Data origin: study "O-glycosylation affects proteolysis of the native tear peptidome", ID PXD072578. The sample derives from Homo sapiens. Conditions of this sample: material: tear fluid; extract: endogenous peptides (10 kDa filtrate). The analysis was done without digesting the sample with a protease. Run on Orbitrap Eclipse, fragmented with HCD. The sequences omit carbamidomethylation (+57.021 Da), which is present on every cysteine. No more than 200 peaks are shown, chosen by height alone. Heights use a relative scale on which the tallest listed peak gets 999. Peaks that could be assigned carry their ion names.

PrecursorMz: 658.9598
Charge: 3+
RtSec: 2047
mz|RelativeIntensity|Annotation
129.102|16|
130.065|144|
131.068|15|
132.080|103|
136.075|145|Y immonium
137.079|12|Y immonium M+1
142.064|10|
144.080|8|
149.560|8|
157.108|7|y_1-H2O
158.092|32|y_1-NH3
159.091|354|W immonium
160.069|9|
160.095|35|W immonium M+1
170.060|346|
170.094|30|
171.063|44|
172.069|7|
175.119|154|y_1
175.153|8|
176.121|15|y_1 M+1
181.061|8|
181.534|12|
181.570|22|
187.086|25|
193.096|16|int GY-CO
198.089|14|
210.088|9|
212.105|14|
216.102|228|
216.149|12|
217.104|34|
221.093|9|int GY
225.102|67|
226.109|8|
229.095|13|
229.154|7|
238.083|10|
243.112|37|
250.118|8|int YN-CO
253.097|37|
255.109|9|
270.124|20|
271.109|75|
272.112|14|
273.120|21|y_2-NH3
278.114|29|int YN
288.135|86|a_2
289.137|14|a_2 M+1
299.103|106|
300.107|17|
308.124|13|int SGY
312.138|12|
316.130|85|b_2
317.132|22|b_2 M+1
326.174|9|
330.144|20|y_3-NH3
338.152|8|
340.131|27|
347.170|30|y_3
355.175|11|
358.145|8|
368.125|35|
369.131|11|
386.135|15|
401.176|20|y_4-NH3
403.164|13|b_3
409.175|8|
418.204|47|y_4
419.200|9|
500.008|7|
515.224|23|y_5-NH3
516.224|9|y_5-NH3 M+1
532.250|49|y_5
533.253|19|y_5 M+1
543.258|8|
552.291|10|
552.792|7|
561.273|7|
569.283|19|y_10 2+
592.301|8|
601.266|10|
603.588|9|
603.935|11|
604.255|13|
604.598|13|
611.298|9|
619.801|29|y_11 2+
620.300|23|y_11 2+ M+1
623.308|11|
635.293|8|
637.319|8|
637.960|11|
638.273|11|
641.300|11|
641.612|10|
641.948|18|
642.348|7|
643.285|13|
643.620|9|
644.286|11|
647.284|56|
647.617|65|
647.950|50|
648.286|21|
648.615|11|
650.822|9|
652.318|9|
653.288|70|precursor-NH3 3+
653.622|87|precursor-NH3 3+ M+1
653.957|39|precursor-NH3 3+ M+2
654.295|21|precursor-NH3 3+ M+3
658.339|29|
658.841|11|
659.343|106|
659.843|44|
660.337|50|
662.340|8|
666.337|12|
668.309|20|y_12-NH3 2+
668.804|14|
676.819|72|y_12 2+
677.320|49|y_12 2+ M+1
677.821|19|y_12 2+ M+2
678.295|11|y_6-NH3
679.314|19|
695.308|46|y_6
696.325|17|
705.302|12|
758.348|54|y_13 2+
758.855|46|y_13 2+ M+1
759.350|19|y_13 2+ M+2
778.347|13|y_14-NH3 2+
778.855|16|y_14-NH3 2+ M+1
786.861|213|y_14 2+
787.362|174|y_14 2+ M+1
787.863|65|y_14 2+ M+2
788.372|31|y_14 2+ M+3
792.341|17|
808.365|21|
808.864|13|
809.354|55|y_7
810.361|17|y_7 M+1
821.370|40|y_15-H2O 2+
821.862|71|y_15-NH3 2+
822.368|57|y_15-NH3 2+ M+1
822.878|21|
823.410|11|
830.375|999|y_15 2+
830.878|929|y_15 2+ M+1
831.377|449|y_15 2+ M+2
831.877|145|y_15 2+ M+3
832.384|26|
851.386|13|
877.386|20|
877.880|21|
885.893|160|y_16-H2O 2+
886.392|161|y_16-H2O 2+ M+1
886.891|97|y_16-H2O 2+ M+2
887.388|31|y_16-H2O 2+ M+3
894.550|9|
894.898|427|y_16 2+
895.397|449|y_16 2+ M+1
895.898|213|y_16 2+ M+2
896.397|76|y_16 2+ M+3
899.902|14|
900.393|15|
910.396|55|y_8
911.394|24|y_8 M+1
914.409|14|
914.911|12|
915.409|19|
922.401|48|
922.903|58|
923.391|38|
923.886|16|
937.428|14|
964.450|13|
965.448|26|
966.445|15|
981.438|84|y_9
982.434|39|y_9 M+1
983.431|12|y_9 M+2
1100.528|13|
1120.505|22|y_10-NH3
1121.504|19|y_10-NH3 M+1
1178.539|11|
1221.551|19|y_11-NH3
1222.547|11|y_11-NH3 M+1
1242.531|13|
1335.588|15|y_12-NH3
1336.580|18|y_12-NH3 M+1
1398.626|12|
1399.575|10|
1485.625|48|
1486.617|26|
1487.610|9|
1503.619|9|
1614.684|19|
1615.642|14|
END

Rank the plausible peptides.
WESGYNTRATNYNAGDR
Probability correct: 99%

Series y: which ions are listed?
y1, y3, y4, y5, y6, y7, y8, y9, y10, y11, y12, y13, y14, y15 and y16.